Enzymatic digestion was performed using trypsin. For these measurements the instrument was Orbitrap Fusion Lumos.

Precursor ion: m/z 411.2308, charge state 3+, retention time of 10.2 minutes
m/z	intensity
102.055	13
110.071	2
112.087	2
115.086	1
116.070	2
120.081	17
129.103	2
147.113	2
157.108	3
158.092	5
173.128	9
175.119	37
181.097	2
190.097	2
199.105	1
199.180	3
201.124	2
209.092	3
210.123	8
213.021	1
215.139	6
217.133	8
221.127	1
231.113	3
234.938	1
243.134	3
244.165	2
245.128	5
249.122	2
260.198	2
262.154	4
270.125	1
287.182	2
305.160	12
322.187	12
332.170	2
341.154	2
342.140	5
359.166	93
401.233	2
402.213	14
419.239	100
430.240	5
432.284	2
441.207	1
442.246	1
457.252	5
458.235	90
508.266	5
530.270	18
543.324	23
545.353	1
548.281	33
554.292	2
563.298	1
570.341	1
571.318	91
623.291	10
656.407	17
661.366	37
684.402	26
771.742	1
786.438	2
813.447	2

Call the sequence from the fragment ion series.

The precursor ion at m/z 411.2308 carries charge 3+, so its neutral mass is 1230.671 Da.

Stepping through the y ions from the C-terminus, beginning from water plus a proton (19.018):
y1 175.119: +156.101 = R
y2 322.187: +147.068 = F
y3 419.239: +97.052 = P
y4 548.281: +129.042 = E
y5 661.366: +113.085 = L/I
Whole peptide (MH+) minus the last y ion: 570.31 = an open gap

For the b series, read from the N-terminus and start from a proton (1.007):
b? 359.166: +358.159 = an open gap
b? 458.235: +99.069 = V
b? 571.318: +113.083 = L/I
b? 684.402: +113.084 = L/I
b? 813.447: +129.045 = E
Gap between the last b ion and the whole peptide (MH+, less water): 400.22 = an open gap

What the steps support is (358.159 Da)VLLEPFR; they leave the rest open. Each L may be isoleucine.

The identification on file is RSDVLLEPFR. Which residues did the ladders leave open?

RSD weighs 358.160, for the gap of 358.159.
Whole peptide: calculated 1230.672 Da, measured 1230.671.

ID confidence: 99%
Labelled peaks: 175.119 is y1, 322.187 is y2, 419.239 is y3, 210.123 is y3(2+), 548.281 is y4, 661.366 is y5, 359.166 is b3, 458.235 is b4, 571.318 is b5, 684.402 is b6, 813.447 is b7, 157.108 is y1-H2O, 158.092 is y1-NH3, 305.160 is y2-NH3, 402.213 is y3-NH3, 530.270 is y4-H2O, 341.154 is b3-H2O, 342.140 is b3-NH3, 441.207 is b4-NH3, 554.292 is b5-NH3, 430.240 is a4, 543.324 is a5, 656.407 is a6, 215.139 is internal LE-CO, 217.133 is internal PF-CO, 243.134 is internal LE, 245.128 is internal PF, 102.055 is imm(E), 112.087 is imm(R-NH3), 120.081 is imm(F)